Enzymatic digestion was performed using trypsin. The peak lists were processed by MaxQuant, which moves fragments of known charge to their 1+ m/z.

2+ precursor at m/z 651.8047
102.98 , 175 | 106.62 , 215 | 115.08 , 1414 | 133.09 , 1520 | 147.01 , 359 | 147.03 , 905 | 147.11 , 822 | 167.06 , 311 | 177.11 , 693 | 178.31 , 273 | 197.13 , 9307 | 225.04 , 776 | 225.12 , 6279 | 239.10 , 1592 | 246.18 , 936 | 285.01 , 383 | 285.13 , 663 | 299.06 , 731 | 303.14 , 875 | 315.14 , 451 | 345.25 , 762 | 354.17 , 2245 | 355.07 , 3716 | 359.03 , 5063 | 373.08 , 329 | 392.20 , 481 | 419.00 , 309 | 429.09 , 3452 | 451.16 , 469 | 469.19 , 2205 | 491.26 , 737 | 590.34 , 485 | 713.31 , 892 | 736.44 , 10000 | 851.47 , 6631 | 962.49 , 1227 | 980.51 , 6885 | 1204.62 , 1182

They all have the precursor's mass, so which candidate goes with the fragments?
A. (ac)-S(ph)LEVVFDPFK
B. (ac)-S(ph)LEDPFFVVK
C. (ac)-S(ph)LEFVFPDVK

Candidate B. b and y ions that find a matching peak: 3 for A, 6 for B and 4 for C.

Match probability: 99%
Interpreted peaks: y1 147.11 | y2 246.18 | y3 345.25 | y6 736.44 | y7 851.47 | y8 980.51 | y8-H2O 962.49 | b2-H3PO4 225.12 | b3-H3PO4 354.17 | b4-H3PO4 469.19 | b6-H3PO4 713.31 | internal PFF 392.20 | internal PFFV 491.26